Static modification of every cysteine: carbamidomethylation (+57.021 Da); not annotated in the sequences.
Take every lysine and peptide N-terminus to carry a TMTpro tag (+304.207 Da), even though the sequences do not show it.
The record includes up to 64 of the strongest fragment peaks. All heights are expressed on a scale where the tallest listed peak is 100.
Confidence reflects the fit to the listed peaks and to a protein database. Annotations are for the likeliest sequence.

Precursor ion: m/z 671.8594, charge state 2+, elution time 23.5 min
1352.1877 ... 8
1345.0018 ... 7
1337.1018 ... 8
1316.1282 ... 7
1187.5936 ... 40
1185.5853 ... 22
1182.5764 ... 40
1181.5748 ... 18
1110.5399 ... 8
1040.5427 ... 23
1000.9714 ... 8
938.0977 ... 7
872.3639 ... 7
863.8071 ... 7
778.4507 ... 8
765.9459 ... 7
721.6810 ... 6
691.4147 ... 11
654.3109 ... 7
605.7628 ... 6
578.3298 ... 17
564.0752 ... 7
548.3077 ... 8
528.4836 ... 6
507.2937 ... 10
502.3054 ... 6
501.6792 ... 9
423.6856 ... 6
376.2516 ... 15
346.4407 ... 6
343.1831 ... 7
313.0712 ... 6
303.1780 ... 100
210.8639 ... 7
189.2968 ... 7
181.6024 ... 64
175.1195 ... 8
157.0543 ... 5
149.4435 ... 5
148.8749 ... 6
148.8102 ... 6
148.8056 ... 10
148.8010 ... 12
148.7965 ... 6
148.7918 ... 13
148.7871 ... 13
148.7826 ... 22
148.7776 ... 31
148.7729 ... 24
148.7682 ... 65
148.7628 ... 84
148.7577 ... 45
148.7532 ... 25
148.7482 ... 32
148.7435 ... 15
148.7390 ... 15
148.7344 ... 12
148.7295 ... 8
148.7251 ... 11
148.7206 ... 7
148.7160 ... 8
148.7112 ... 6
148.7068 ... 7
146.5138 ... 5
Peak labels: y1 at 175.1195 | y2 at 303.1780 | b1 at 376.2516 | b2 at 507.2937 | b3 at 578.3298 | b4 at 691.4147 | b5 at 778.4507 | b7 at 1040.5427
Best hit: AMALSFDQR
Estimated confidence: confident
Formula: C52[13C]7H96N14[15N]2O17S
Calculated monoisotopic mass: 1341.7036 Da
Precursor mass error: +0.5 ppm
Bond coverage: 7 of 8
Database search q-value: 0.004
Species: Mus musculus

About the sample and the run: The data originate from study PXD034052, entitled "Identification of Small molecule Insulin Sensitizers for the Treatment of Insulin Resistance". This sample is of Mus musculus origin. The study develops a luminescence-based high-throughput assay for GLUT4 translocation and identifies a small-molecule insulin sensitizer that acts through Unc119 proteins, independently of PPAR. Proteomics samples were TMTpro 16-plex labelled, pooled and fractionated, so each run holds a mix of conditions. Conditions of this sample: multiplex: pooled TMTpro-16plex channels of mixed experimental conditions. The peptides result from digestion with trypsin. The instrument in this experiment was Orbitrap Eclipse; ions were fragmented by HCD.